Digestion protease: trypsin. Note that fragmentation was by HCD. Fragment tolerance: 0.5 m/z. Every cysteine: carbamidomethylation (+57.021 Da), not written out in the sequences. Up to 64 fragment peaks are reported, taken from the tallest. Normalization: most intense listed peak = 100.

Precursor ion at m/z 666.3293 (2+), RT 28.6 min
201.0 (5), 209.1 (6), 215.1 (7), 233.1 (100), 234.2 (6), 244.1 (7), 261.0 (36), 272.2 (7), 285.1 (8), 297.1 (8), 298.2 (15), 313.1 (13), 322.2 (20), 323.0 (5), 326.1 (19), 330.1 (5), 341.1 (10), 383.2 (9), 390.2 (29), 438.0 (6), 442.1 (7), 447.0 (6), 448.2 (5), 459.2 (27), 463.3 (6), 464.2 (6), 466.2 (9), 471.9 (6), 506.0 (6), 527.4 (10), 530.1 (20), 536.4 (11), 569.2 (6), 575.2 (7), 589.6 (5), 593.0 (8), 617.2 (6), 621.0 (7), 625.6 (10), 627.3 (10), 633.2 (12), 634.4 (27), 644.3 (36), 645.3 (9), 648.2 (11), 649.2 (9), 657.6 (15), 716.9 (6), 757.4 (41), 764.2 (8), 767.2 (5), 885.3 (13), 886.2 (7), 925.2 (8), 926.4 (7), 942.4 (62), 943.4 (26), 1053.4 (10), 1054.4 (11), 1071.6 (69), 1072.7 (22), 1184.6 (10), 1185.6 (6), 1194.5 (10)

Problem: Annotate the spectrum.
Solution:
- 322.2: y2
- 459.2: y3
- 530.1: y4
- 644.3: y5
- 757.4: y6
- 885.3: y7
- 942.4: y8
- 471.9: y8++
- 1071.6: y9
- 536.4: y9++
- 1184.6: y10
- 593.0: y10++
- 261.0: b2
- 390.2: b3
- 447.0: b4
- 575.2: b5
- 442.1: y3-NH3
- 627.3: y5-NH3
- 1053.4: y9-H2O
- 1054.4: y9-NH3
- 527.4: y9-H2O++
- 244.1: b2-NH3
- 233.1: a2
- 657.6: precursor-H2O++
- 645.3: y5 isotope
- 886.2: y7 isotope
- 943.4: y8 isotope
- 1072.7: y9 isotope
- 1185.6: y10 isotope

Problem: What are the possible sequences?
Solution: M[Oxidation]LEGQLNAHFR - 0.99

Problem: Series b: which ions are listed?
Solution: b2, b3, b4 and b5.

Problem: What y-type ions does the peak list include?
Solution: y2, y3, y4, y5, y6, y7, y8, y9 and y10.

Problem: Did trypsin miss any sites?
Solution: Zero missed sites.